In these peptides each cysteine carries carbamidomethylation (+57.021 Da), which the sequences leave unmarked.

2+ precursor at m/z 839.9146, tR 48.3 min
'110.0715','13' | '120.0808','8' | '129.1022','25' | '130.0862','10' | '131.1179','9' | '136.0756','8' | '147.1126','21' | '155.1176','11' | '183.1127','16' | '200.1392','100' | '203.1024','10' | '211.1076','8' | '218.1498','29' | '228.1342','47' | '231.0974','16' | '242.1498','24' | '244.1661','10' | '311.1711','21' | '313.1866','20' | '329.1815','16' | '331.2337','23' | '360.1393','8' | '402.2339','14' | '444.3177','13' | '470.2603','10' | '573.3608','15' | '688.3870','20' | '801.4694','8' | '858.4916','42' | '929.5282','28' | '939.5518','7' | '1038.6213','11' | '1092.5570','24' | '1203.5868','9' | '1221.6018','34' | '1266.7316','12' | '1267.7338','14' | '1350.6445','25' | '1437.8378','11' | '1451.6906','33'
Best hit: NLTEEM[Dioxidation]AGLDEIIAK (confidence 0.90)
Modifications: dioxidation on M6 | Molecular formula: C70H119N17O28S | Monoisotopic mass: 1677.8131 Da | Precursor mass error: +0.9 ppm | Explained intensity: 78% | Backbone bonds with an ion: 13 of 14 | Observed mass: 1677.815 Da | Order not fixed by the main ion series: N1-L2
Fragment ions: 129.1022 y1-H2O | 130.0862 y1-NH3 | 147.1126 y1 | 200.1392 a2 | 203.1024 int. TE-CO | 211.1076 b2-NH3 | 218.1498 y2 | 228.1342 b2 | 231.0974 int. TE | 242.1498 int. AGL | 311.1711 b3-H2O | 329.1815 b3 | 331.2337 y3 | 360.1393 int. TEE | 444.3177 y4 | 573.3608 y5 | 688.3870 y6 | 801.4694 y7 | 858.4916 y8 | 929.5282 y9 | 1092.5570 y10 | 1203.5868 y11-H2O | 1221.6018 y11 | 1350.6445 y12 | 1451.6906 y13

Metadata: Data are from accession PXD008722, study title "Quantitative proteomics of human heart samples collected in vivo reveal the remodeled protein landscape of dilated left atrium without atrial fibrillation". The sample derives from Homo sapiens. Recorded for this sample: material: right atrium biopsy; clinical group: mitral valve regurgitation; fraction: 5. Enzyme used for proteolysis: trypsin. MS2 spectra: HCD, acquired on Q Exactive.